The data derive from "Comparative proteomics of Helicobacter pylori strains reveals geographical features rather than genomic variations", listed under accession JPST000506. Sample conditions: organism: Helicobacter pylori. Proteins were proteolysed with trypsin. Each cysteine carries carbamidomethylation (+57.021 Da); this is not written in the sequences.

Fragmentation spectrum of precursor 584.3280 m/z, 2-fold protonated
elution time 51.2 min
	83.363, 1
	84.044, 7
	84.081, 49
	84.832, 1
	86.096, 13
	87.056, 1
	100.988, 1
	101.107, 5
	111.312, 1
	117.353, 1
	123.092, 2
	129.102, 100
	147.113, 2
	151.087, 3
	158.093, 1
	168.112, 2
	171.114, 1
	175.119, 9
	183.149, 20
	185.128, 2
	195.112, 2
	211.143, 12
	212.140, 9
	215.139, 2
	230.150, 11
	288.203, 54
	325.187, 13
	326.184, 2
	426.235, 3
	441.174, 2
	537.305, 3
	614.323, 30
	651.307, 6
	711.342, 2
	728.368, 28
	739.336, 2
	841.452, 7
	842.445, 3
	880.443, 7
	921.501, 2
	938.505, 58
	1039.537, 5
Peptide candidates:
  KTPLNPNDLR: 50%
  KTPINPNDLR: 50%
I/L variants: identical fragment masses.
Annotation (top candidate): 84.081 imm. K-NH3, 86.096 imm. L/I, 87.056 imm. N, 101.107 a1, 158.093 y1-NH3, 175.119 y1, 183.149 PL-CO internal, 211.143 PL internal, 212.140 b2-H2O, 230.150 b2, 288.203 y2, 325.187 PLN internal, 426.235 TPLN internal, 441.174 NPND internal, 537.305 b5-NH3, 614.323 y5, 651.307 PLNPND internal, 711.342 y6-NH3, 728.368 y6, 841.452 y7, 880.443 b8, 938.505 y8